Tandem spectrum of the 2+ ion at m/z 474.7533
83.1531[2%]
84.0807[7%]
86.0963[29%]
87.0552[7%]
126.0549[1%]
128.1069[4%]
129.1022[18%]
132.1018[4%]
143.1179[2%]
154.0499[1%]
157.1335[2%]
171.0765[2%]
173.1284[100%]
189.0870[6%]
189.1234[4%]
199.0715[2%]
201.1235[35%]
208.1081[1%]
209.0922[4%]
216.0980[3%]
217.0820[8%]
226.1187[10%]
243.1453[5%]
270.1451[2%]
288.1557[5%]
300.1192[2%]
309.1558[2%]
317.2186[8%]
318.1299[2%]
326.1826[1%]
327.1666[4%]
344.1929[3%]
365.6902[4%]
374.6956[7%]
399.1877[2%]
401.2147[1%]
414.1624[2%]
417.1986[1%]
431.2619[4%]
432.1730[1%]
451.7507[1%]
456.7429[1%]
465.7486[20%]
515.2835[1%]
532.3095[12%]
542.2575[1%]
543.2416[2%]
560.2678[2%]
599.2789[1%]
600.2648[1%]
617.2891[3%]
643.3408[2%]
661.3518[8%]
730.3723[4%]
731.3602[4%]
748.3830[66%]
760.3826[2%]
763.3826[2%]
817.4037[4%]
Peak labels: 132.1018 = y1 +L | 189.1234 = y2 +G | 317.2186 = y3 +K | 431.2619 = y4 +N | 532.3095 = y5 +T | 661.3518 = y6 +E | 748.3830 = y7 +S | 374.6956 = y7++ | 201.1235 = b2 +SL | 288.1557 = b3 +S | 417.1986 = b4 +E | 760.3826 = b7 +TNK | 817.4037 = b8 +G | 515.2835 = y5-NH3 | 643.3408 = y6-H2O | 730.3723 = y7-H2O | 731.3602 = y7-NH3 | 365.6902 = y7-H2O++ | 270.1451 = b3-H2O | 399.1877 = b4-H2O | 173.1284 = a2 | 465.7486 = prec-H2O++ | 189.0870 = int. SE-CO | 199.0715 = int. SE-H2O | 216.0980 = int. TN | 217.0820 = int. SE | 243.1453 = int. NK | 300.1192 = int. SET-H2O | 318.1299 = int. SET | 326.1826 = int. TNK-H2O | 344.1929 = int. TNK | 401.2147 = int. TNKG | 432.1730 = int. SETN | 84.0807 = K-NH3 immonium | 86.0963 = L/I immonium | 87.0552 = N immonium
Candidates, best first:
* SLSETNKGL (99%)
Modifications: none; Formula: C39H69N11O16; Calculated monoisotopic mass: 947.4924 Da; Precursor error: -0.3 ppm; Cleavages seen: 7 of 8; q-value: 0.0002; From protein: Protein PRRC2C (PRRC2C, Q9Y520); Residues: 270-278; Measured neutral mass: 947.492 Da; Residues the ladder does not order: S1-L2

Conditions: Sample: Homo sapiens. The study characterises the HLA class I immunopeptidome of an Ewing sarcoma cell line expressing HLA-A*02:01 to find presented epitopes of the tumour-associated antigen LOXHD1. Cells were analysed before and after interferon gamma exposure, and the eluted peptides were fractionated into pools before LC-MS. Experimental condition: run type: fraction series; strain: SK-N-MC expressing HLA-A*02:01; material: cells; health: Ewing sarcoma; treatment: interferon gamma; dose: 100 IU/mL; time: 24 h; extract: HLA class I peptides (bb7.2 immunoprecipitation); fraction: 1. Enzyme: none (no digestion step). The peptide ions were fragmented by HCD; the mass spectrometer was Orbitrap Fusion.